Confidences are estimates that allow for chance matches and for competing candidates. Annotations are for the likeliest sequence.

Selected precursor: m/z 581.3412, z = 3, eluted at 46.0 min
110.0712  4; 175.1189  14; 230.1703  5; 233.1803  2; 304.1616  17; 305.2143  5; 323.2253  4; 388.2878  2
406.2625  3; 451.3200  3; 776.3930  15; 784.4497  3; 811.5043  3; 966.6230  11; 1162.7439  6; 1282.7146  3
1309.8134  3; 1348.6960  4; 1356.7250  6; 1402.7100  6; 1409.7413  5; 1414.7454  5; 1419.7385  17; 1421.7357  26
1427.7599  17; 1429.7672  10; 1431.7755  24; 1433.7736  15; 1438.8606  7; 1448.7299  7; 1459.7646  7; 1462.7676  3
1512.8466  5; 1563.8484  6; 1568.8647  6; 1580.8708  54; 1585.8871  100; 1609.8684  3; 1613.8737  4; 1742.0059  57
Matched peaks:
mz,ion
175.12,y1 +R
304.16,y2 +E
776.39,y6
406.26,b1 +(+304.21)-T
966.62,b3 +QK(+304.21)
1162.74,b5 +PV
1309.81,b6 +F
1438.86,b7 +E
784.45,b8 2+ +E
1742.01,p
305.21,intact tag
Call: (+304.21)-TQK(+304.21)PVFEER
Confidence: near certain, 99%
Modifications: a TMTpro tag on the N-terminus and a TMTpro tag on K3
Precursor error: -0.1 ppm
Cleavages seen: 6 of 8
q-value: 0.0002
Measured neutral mass: 1741.002 Da
Residues the ladder does not order: Q2-K3, P4-V5

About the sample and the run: Organism: Rattus norvegicus. Sample details: material: hippocampus; time: young adult (8 weeks old at start); tmt mix: ethanol gavage and water gavage rats; fraction: 5. The proteins were cleaved with trypsin. The instrument used was Q Exactive HF.